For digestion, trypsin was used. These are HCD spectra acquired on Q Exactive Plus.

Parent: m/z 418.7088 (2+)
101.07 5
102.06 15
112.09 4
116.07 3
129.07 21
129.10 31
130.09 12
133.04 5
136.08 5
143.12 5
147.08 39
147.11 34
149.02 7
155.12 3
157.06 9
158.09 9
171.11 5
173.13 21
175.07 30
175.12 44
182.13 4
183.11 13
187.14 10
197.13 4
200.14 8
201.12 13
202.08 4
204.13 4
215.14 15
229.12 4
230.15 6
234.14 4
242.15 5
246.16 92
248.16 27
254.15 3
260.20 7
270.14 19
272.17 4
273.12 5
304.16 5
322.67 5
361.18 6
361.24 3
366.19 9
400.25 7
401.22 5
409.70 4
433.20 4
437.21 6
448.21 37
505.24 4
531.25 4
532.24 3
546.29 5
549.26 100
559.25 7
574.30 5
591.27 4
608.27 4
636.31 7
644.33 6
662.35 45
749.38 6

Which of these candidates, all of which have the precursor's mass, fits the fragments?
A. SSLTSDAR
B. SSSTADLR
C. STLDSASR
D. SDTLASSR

Select A (SSLTSDAR). In terms of matched b and y ions, the counts are 8 for A, 4 for B, 2 for C and 2 for D.

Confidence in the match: confident
Annotated peaks: 112.09 -> immonium R-NH3; 147.08 -> a2+; 157.06 -> b2-H2O+; 158.09 -> y1-NH3+; 173.13 -> int(SL-CO); 175.07 -> b2+; 175.12 -> y1+; 183.11 -> int(SL-H2O); 187.14 -> int(LT-CO); 197.13 -> int(LT-H2O); 201.12 -> int(SL); 215.14 -> int(LT); 246.16 -> y2+; 270.14 -> b3-H2O+; 322.67 -> y6-H2O++; 361.18 -> y3+; 366.19 -> y7-H2O++; 409.70 -> precursor-H2O++; 448.21 -> y4+; 531.25 -> y5-H2O+; 532.24 -> y5-NH3+; 549.26 -> y5+; 644.33 -> y6-H2O+; 662.35 -> y6+; 749.38 -> y7+